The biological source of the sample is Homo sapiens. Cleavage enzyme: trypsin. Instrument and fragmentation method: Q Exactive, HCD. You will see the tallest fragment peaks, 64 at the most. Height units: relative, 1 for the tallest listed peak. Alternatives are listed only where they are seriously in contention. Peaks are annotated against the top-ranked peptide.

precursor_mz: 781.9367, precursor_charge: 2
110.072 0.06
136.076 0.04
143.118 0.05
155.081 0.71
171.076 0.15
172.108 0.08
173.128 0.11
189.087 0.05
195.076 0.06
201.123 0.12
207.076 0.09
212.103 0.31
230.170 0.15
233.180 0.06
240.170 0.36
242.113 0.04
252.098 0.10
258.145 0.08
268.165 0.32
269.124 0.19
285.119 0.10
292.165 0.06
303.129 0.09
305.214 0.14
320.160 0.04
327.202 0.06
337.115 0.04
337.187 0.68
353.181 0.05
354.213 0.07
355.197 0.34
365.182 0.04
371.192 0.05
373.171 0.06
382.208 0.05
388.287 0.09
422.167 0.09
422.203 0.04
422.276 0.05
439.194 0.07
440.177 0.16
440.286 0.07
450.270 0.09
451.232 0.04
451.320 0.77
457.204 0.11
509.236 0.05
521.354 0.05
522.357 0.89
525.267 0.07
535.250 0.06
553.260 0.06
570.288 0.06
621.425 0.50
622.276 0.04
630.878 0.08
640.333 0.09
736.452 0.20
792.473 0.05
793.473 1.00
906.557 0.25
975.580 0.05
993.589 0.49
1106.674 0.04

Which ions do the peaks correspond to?
PG internal at 155.08 | b2-H2O at 171.08 | IS-CO internal at 173.13 | b2 at 189.09 | IS internal at 201.12 | NP internal at 212.10 | GIS internal at 258.15 | PGI internal at 268.17 | NPG internal at 269.12 | b3-H2O at 285.12 | b3 at 303.13 | cleaved tag at 305.21 | PGIS internal at 355.20 | SIGD internal at 373.17 | NPGI internal at 382.21 | b5-H2O at 439.19 | b5-NH3 at 440.18 | y1 at 451.32 | b5 at 457.20 | y2 at 522.36 | b6-NH3 at 553.26 | b6 at 570.29 | y3 at 621.43 | y10++ at 630.88 | y4 at 736.45 | y5 at 793.47 | y6 at 906.56 | y7-H2O at 975.58 | y7 at 993.59 | y8 at 1106.67

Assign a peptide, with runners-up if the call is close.
STNPGISIGDVAK(tmtpro) [99%]

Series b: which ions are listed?
b2, b3, b5 and b6.

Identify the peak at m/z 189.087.
The ion at m/z 189.087 is b2, corresponding to the first 2 residues (ST), charge 1+.

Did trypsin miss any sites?
Zero.

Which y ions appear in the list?
y1, y2, y3, y4, y5, y6, y7, y8 and y10.